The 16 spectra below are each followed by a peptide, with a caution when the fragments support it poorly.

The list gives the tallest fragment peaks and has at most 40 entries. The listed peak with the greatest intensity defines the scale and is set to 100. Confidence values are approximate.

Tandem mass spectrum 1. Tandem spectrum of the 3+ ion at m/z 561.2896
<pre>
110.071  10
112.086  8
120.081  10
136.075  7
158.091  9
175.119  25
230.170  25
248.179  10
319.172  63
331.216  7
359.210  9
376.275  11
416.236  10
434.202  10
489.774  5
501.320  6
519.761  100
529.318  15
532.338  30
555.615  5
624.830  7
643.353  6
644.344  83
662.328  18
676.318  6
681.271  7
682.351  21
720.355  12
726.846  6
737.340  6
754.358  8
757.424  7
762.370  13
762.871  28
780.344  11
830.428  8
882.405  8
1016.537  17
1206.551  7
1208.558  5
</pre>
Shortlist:
- (tmt)-EGLDLQVLEDSGR, carrying a sodium ion in place of a proton (+21.982 Da) at an undetermined site | strong
Labelled peaks: 519.761 y9++ | 644.344 b4 | 319.172 y3 | 175.119 y1 | 230.170 intact tag | 662.328 y12++ | 529.318 b3 | 780.344 y7-NH3 | 434.202 y4 | 416.236 b2 | 359.210 b1 | 158.091 y1-NH3 | 112.086 R-NH3 immonium | 757.424 b5 | 331.216 a1 | 501.320 a3 | 555.615 precursor-NH3+++

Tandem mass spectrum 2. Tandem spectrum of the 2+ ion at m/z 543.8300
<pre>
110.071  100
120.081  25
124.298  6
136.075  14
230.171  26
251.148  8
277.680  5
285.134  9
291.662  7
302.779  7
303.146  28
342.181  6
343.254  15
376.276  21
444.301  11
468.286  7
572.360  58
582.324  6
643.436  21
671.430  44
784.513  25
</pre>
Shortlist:
- (tmt)-ITQVLHF | very strong
Cleavage: one end was not made by the enzyme
Labelled peaks: 110.071 H immonium | 572.360 b3 | 671.430 b4 | 303.146 y2 | 230.171 intact tag | 120.081 F immonium | 784.513 b5 | 643.436 a4 | 343.254 b1 | 444.301 b2 | 285.134 y2-H2O | 251.148 internal-LH

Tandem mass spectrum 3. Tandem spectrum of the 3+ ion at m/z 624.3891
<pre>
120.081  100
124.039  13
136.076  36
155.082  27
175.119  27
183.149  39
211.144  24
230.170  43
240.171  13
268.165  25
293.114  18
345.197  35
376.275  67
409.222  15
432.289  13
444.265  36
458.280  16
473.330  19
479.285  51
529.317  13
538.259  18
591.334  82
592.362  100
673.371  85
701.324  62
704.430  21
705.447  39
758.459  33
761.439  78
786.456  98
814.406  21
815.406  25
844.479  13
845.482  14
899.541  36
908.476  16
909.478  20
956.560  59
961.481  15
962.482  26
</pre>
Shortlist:
- (tmt)-DIASGLIGPLIICK(tmt) | very strong
Labelled peaks: 592.362 y3 | 786.456 b6 | 673.371 b5 | 376.275 y1 | 956.560 b8 | 479.285 y2 | 230.170 intact tag | 705.447 y4 | 183.149 internal-PL-CO | 899.541 b7 | 345.197 b1 | 758.459 a6 | 155.082 internal-GP | 268.165 internal-IGP | 211.144 internal-PL | 458.280 b2 | 529.317 b3

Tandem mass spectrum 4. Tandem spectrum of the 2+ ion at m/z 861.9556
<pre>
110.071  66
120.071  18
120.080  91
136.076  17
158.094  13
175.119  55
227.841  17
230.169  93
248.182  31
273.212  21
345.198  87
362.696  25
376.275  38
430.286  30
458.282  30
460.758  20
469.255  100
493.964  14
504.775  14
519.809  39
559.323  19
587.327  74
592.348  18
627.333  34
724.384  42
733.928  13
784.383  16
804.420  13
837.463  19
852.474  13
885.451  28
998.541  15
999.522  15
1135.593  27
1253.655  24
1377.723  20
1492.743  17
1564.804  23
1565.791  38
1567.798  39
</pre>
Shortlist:
- (tmt)-DIEHLTSLDFFR picked at isotope +1 | very strong
Labelled peaks: 469.255 y3 | 230.169 intact tag | 120.080 F immonium | 345.198 b1 | 587.327 b3 | 110.071 H immonium | 175.119 y1 | 724.384 b4 | 627.333 b9++ | 458.282 b2 | 430.286 a2 | 885.451 y7 | 1135.593 y9 | 1253.655 b9 | 1377.723 y11 | 460.758 b6-H2O++ | 837.463 b5 | 559.323 a3 | 998.541 y8 | 158.094 y1-NH3

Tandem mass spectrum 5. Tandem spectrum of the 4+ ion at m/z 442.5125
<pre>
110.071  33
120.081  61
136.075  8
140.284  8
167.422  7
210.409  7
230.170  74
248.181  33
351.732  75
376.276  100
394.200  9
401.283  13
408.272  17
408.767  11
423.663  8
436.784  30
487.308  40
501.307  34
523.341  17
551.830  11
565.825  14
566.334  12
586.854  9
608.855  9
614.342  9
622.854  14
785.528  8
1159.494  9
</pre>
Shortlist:
- (tmt)-K(tmt)DLGEENFK(tmt) | very strong
Cleavage: one end was not made by the enzyme
Labelled peaks: 376.276 y1 | 351.732 b2++ | 230.170 intact tag | 120.081 F immonium | 501.307 b5++ | 436.784 b4++ | 408.272 b3++ | 523.341 y2 | 565.825 b6++ | 622.854 b7++ | 614.342 b7-NH3++

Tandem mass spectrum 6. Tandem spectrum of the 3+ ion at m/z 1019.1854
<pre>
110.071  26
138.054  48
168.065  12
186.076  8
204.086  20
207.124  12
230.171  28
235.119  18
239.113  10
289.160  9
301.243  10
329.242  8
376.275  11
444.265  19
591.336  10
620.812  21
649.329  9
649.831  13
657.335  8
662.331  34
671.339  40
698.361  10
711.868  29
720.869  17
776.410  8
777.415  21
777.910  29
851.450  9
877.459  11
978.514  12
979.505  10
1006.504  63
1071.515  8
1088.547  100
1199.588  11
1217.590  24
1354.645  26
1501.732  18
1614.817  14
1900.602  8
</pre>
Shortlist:
- (tmt)-VDFGQTEPHTVLFHEPGSSSVWVGGR picked at isotope +1 | very strong
Labelled peaks: 1088.547 y11 | 1006.504 b7 | 671.339 b10++ | 662.331 b10-H2O++ | 711.868 b11-H2O++ | 777.910 b12++ isotope | 230.171 intact tag | 110.071 H immonium | 1354.645 y13 | 1217.590 y12 | 777.415 b12++ | 620.812 b9++ | 444.265 b2 | 1501.732 y14 | 235.119 internal-PH | 720.869 b11++ | 1614.817 y15 | 207.124 internal-PH-CO | 978.514 a7 | 877.459 b6 | 1199.588 y12-H2O | 301.243 a1 | 239.113 internal-HT | 591.336 b3 | 289.160 y3 | 776.410 b5 | 329.242 b1 | 1071.515 y11-NH3

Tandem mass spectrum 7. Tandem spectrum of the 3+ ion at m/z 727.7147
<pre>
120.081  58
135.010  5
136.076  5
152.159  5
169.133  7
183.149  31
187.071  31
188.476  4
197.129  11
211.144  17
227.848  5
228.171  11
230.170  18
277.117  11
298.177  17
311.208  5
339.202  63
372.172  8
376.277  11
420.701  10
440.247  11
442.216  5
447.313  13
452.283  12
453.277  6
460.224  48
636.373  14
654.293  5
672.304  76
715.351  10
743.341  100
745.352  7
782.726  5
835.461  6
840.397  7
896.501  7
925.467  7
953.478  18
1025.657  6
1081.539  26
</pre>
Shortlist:
- (tmt)-DDPDAPLQPVTPLQLFEG | strong
Cleavage: one end was not made by the enzyme
Labelled peaks: 743.341 b5 | 672.304 b4 | 339.202 internal-PLQ | 120.081 F immonium | 460.224 b2 | 187.071 y2-H2O | 183.149 internal-PL-CO | 1081.539 b8 | 953.478 b7 | 230.170 intact tag | 211.144 internal-PL | 298.177 internal-PVT | 636.373 internal-PLQPVT | 452.283 internal-PLQL | 197.129 internal-PV | 277.117 internal-FE | 440.247 internal-TPLQ | 169.133 internal-PV-CO | 840.397 b6 | 654.293 b4-H2O | 442.216 b2-H2O

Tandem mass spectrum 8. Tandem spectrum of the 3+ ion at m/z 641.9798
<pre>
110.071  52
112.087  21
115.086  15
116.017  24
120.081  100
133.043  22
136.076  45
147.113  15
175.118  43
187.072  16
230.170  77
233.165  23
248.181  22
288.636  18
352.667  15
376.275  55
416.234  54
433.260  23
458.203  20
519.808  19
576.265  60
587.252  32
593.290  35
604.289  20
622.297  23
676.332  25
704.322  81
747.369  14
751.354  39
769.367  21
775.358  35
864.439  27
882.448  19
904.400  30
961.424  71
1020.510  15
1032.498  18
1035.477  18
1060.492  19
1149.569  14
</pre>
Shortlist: no peptide assigned

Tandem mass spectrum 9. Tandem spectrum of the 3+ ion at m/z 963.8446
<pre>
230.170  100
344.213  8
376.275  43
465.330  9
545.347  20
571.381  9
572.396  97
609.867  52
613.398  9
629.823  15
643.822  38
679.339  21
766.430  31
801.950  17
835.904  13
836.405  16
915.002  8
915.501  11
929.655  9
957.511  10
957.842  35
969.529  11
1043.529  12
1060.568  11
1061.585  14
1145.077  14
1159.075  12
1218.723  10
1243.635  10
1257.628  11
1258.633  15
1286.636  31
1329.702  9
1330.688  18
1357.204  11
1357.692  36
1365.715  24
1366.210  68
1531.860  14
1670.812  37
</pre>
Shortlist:
- (tmt)-NLREGTC(cam)PEAPTDEC(cam)K(tmt)PVK(tmt) picked at isotope +1 | very strong
Labelled peaks: 230.170 intact tag | 572.396 y3 | 609.867 y6++ | 376.275 y1 | 643.822 b9++ | 1670.812 b13 | 957.842 precursor-NH3+++ | 766.430 y9++ | 1286.636 b9 | 679.339 b10++ | 545.347 y5++ | 801.950 y10++ | 836.405 b13++ isotope | 1531.860 y9 | 835.904 b13++ | 1159.075 b16++ | 915.501 y12++ isotope | 957.511 precursor-H2O+++ | 1218.723 y6 | 465.330 y4++ | 929.655 y4 | 613.398 b3 | 344.213 b1 | 915.002 y12++

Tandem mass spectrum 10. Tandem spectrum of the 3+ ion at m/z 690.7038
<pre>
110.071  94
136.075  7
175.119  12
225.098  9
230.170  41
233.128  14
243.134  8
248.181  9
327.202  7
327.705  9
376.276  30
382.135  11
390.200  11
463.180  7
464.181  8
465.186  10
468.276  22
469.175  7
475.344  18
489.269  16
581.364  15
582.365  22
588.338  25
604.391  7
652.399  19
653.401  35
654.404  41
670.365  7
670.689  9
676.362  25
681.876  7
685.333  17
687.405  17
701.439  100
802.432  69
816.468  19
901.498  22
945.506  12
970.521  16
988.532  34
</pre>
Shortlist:
- (tmt)-C(cam)VVVDVSHEDPEVK(tmt) | very strong
Cleavage: one end was not made by the enzyme
Labelled peaks: 701.439 y4 | 110.071 H immonium | 802.432 b5 | 230.170 intact tag | 988.532 b7 | 376.276 y1 | 588.338 b3 | 901.498 b6 | 816.468 y5 | 475.344 y2 | 685.333 b10++ | 687.405 b4 | 970.521 b7-H2O | 489.269 b2 | 945.506 y6 | 382.135 internal-HED | 390.200 b1 | 225.098 internal-SH | 604.391 y3

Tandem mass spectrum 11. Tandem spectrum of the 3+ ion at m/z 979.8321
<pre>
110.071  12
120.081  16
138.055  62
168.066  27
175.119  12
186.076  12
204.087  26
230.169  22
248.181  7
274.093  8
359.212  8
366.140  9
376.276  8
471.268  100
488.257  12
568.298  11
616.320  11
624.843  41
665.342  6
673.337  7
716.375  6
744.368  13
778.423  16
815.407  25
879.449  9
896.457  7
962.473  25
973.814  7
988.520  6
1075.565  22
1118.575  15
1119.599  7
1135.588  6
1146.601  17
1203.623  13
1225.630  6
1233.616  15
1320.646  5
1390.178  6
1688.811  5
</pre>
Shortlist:
- (tmt)-EEQGAAFLAGPSWDLPAAPGRDPAAGR picked at isotope +1 | very strong
Labelled peaks: 471.268 y5 | 624.843 y13++ | 962.473 b7 | 815.407 b6 | 230.169 intact tag | 1075.565 b8 | 1146.601 b9 | 120.081 F immonium | 1233.616 b22++ | 1118.575 y12-NH3 | 744.368 b5 | 1203.623 b10 | 175.119 y1 | 488.257 b2 | 616.320 b3 | 568.298 y12++ | 879.449 y9-NH3 | 359.212 b1 | 896.457 y9 | 673.337 b4 | 973.814 precursor-NH3+++ | 716.375 a5 | 1135.588 y12 | 1688.811 b14

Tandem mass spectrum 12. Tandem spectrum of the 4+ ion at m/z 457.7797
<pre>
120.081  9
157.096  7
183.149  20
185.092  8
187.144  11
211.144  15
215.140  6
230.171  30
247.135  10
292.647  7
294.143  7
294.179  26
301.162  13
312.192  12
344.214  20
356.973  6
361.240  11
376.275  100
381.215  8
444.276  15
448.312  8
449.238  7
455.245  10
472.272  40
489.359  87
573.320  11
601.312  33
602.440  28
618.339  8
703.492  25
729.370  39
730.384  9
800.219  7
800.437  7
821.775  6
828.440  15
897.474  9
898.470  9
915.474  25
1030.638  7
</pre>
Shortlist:
- (tmt)-NQEQVSPLTLLK(tmt) | very strong
Cleavage: one end was not made by the enzyme
Labelled peaks: 376.275 y1 | 489.359 y2 | 472.272 b2 | 729.370 b4 | 601.312 b3 | 230.171 intact tag | 602.440 y3 | 294.179 internal-PLT-H2O | 703.492 y4 | 915.474 b6 | 183.149 internal-PL-CO | 344.214 b1 | 211.144 internal-PL | 444.276 a2 | 828.440 b5 | 312.192 internal-PLT | 573.320 a3 | 187.144 internal-LT-CO | 455.245 b2-NH3 | 185.092 internal-SP | 448.312 y6-H2O++ | 157.096 internal-SP-CO | 215.140 internal-LT

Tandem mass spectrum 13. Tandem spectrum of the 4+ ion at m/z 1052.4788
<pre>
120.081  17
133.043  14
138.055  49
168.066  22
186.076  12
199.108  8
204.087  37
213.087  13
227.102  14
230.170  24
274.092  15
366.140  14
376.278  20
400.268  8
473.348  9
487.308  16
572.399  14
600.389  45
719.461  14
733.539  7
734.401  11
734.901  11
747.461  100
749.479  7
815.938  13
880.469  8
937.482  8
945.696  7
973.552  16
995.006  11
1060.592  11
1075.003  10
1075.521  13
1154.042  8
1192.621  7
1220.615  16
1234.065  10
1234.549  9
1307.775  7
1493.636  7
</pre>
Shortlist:
- (tmt)-GLSLFPESC(cam)PDFC(cam)C(cam)GTC(cam)DDQYC(cam)C(cam)SDVLK(tmt)K(tmt) picked at isotope +1 | very strong
Labelled peaks: 747.461 b5 | 600.389 b4 | 230.170 intact tag | 376.278 y1 | 120.081 F immonium | 973.552 b7 | 487.308 b3 | 1220.615 b9 | 133.043 C(cam) immonium | 227.102 internal-PE | 719.461 a5 | 572.399 a4 | 213.087 internal-PD | 815.938 y9++ | 734.901 y8++ isotope | 995.006 y12++ | 734.401 y8++ | 1060.592 b8 | 1075.003 y13++ | 1234.065 y16++ | 473.348 y4++ | 199.108 internal-PE-CO | 1154.042 y15++ | 937.482 y11++ | 1493.636 y20++ | 733.539 y2 | 1192.621 a9 | 945.696 y4 | 1307.775 y7

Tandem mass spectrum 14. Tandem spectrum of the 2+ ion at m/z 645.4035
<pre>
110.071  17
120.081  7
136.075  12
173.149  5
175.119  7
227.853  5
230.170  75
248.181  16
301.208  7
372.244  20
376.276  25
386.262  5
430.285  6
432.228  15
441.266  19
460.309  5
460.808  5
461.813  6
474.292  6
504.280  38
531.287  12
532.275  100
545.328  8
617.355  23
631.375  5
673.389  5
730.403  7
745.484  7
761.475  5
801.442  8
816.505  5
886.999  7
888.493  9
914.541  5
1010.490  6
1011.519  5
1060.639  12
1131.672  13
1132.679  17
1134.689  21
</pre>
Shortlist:
- (tmt)-PFAQGALK(tmt) | strong
Cleavage: one end was not made by the enzyme
Labelled peaks: 230.170 intact tag | 376.276 y1 | 801.442 b6 | 545.328 b3 | 730.403 b5 | 120.081 F immonium | 745.484 y5 | 474.292 b2 | 673.389 b4 | 816.505 y6 | 914.541 b7

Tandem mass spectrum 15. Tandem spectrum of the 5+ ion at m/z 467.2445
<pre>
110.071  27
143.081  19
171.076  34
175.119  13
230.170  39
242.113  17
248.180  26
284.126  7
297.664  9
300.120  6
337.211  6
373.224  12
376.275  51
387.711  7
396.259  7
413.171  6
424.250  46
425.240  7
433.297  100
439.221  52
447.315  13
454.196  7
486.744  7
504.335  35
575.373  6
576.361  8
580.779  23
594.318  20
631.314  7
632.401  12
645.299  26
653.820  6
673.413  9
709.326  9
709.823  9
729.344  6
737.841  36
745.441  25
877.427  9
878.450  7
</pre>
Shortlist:
- (tmt)-GHP(ox)GP(ox)P(ox)GP(ox)P(ox)GEQGLP(ox)GAAGK(tmt) | moderate
Labelled peaks: 433.297 y2 | 439.221 b7++ | 376.275 y1 | 424.250 b2 | 230.170 intact tag | 737.841 b13++ | 504.335 y3 | 171.076 internal-P(ox)G | 110.071 H immonium | 645.299 b11++ | 745.441 y6 | 580.779 b10++ | 594.318 b4 | 143.081 internal-AA | 242.113 internal-P(ox)GA | 373.224 y6++ | 877.427 b7 | 709.823 b12++ isotope | 297.664 b4++ | 709.326 b12++ | 486.744 b8-H2O++ | 454.196 internal-P(ox)GP(ox)P(ox)G | 284.126 internal-P(ox)GP(ox) | 396.259 a2 | 575.373 y4 | 300.120 internal-P(ox)GE

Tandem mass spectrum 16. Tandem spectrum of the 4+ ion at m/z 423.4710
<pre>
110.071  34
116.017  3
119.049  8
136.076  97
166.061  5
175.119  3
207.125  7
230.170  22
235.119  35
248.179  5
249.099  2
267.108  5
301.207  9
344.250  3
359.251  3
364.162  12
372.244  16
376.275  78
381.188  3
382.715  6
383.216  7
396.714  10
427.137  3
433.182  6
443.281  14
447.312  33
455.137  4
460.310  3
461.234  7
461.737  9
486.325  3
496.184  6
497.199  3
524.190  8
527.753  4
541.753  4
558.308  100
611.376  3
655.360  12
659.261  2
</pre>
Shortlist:
- (tmt)-AAADPHEC(cam)YAK(tmt) | very strong
Cleavage: one end was not made by the enzyme
Labelled peaks: 558.308 b4 | 136.076 Y immonium | 376.275 y1 | 235.119 internal-PH | 110.071 H immonium | 447.312 y2 | 230.170 intact tag | 372.244 b2 | 443.281 b3 | 364.162 internal-PHE | 655.360 b5 | 396.714 b6++ | 301.207 b1 | 524.190 internal-PHEC(cam) | 207.125 internal-PH-CO | 461.234 b7++ | 267.108 internal-HE | 359.251 y1-NH3 | 344.250 a2 | 427.137 internal-HEC(cam) | 249.099 internal-HE-H2O

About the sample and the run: In terms of species, the sample is from Homo sapiens. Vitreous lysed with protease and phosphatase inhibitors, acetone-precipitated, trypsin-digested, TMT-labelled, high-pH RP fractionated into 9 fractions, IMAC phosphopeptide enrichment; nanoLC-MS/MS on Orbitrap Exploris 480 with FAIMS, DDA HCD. Proteins were digested with trypsin. Spectra were acquired by HCD fragmentation; the instrument was Orbitrap Exploris 480.